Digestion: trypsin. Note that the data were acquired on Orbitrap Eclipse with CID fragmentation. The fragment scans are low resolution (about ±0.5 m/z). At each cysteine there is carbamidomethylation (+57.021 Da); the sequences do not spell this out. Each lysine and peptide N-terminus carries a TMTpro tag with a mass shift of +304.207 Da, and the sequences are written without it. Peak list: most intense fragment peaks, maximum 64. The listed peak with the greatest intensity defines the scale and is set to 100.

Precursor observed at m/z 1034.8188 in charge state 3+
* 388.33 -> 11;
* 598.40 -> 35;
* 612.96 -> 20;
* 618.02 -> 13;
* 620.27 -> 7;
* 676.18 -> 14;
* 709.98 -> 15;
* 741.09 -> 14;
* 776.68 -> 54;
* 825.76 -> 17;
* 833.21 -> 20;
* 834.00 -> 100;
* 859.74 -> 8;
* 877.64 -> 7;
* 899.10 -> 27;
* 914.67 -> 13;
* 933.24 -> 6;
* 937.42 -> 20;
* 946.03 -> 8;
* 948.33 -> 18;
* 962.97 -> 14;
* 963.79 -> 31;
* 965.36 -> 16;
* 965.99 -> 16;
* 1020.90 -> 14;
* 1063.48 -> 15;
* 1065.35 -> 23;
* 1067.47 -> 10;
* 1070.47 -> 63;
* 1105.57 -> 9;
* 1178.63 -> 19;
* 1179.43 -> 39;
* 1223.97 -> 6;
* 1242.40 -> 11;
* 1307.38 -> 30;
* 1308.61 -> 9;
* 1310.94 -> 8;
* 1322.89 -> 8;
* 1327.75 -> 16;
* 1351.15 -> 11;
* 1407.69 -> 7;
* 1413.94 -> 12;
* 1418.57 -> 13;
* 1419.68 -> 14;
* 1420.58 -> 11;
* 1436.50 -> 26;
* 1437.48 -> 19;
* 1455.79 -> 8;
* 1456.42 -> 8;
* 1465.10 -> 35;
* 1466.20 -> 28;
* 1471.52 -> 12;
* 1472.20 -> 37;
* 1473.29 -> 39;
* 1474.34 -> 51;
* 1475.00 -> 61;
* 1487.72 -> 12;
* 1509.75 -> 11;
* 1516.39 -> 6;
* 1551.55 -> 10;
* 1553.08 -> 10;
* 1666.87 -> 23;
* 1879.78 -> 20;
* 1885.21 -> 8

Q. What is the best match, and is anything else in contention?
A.
* KVEEEQEADEEDVSEEEAEDR [confident, 99%]

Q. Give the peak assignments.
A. 709.98 (y12-H2O++) | 741.09 (b7++) | 776.68 (y13++ or b8++) | 834.00 (b9++) | 877.64 (y7) | 962.97 (b11++) | 1020.90 (b12++) | 1063.48 (y9) | 1070.47 (b13++) | 1223.97 (b5) | 1242.40 (b16++) | 1307.38 (b17++ or y11) | 1418.57 (y12-H2O) | 1436.50 (y12) | 1437.48 (y12 13C) | 1455.79 (b20-H2O++) | 1465.10 (b20++) | 1551.55 (y13) | 1666.87 (b9) | 1879.78 (y16)

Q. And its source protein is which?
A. Thioredoxin-related transmembrane protein 1 (Tmx1, Q8VBT0), residues 232 to 252.

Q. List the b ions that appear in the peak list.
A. b5, b7, b9, b11, b12, b13, b16 and b20.

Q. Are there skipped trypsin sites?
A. The peptide has 1, after K1.